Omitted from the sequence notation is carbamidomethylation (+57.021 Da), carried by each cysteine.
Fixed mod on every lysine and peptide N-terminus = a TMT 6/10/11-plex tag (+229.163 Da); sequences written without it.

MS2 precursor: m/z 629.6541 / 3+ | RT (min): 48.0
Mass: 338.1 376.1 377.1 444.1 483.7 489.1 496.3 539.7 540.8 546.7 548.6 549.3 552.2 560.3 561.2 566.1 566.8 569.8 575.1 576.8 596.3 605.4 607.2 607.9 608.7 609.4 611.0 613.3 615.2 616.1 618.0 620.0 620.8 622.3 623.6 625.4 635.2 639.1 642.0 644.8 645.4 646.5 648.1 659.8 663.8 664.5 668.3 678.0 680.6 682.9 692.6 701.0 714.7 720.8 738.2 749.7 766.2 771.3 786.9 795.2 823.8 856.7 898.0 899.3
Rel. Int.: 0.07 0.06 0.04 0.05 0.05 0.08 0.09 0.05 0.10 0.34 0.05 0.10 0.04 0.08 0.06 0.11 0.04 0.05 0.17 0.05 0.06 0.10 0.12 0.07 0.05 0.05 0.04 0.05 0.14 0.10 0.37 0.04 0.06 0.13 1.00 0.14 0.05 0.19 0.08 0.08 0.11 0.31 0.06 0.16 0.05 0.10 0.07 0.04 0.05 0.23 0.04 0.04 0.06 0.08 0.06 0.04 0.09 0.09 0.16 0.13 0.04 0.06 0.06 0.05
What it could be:
  DTMTAQNTGVSTLYR: 99%
Molecular formula: C76[13C]4H132N21[15N]O28S
Precursor mass error: -0.1 ppm
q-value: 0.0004
From protein: Catenin delta-2 (Ctnnd2, O35927)
Location: 1133-1147
Residues the ladder does not order: D1-T4, Q6-N7, S11-L13, Y14-R15
Ion assignments: 623.6: parent-H2O+++, 546.7: b8++, 639.1: y5, 575.1: b9++, 622.3: y5-NH3, 605.4: y11++, 549.3: a3, 496.3: b7++, 338.1: y2, 569.8: y10++

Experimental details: Sampled organism(s): Mus musculus. The digesting enzyme was trypsin. Tandem mass spectra were obtained by CID. Expect fragment mass errors of up to 0.5 m/z.